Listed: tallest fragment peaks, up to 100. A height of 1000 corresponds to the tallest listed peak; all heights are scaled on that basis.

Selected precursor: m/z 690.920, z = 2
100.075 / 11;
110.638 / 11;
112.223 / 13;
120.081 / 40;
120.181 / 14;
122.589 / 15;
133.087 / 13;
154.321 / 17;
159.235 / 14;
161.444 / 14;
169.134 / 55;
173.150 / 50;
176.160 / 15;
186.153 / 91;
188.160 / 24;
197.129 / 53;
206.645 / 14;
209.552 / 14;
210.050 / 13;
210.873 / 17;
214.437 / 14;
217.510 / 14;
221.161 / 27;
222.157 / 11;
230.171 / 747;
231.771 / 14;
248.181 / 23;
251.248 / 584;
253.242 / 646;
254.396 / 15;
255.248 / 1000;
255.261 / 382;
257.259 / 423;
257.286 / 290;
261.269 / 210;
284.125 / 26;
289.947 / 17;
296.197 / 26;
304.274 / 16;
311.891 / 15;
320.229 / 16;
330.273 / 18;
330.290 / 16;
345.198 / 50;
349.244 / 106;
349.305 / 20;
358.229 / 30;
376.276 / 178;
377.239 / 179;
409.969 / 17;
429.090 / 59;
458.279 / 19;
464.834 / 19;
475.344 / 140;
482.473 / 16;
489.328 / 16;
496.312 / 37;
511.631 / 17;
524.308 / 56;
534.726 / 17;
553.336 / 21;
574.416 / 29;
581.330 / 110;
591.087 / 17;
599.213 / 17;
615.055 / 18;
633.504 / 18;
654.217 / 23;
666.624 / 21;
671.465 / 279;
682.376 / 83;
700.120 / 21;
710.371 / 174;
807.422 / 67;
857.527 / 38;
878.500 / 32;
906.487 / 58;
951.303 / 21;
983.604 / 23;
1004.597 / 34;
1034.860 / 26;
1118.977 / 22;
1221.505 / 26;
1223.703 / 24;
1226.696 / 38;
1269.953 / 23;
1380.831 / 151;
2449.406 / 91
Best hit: [+229.1629]-FFGEPVVK[+229.1629]
How sure: 99%
Mods: a TMT 6/10/11-plex tag on the N-terminus and a TMT 6/10/11-plex tag on K8; Elemental formula: C62[13C]8H107N11[15N]2O15; Explained intensity: 35%; Protein match: Saccharopine dehydrogenase-like oxidoreductase (A0A3Q2GFU3); Residues: 107-114; Protein's organism: Cyprinodon variegatus; Precursor neutral mass: 1379.825 Da
Fragment ions:
mz,ion
120.081,immonium F
230.171,intact tag
284.125,internal-GEP
296.197,internal-PVV
349.244,a1
376.276,y1
377.239,b1
475.344,y2
496.312,a2
524.308,b2
553.336,a3
574.416,y3
581.330,b3
671.465,y4
682.376,a4
710.371,b4
807.422,b5
857.527,y6
878.500,a6
906.487,b6
1004.597,y7
1380.831,precursor

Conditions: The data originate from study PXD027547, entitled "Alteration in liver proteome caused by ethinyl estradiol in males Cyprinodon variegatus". Material from Cyprinodon variegatus was analysed. The enzyme used for digestion was trypsin. The mass spectrometer used for acquisition was LTQ Orbitrap Elite.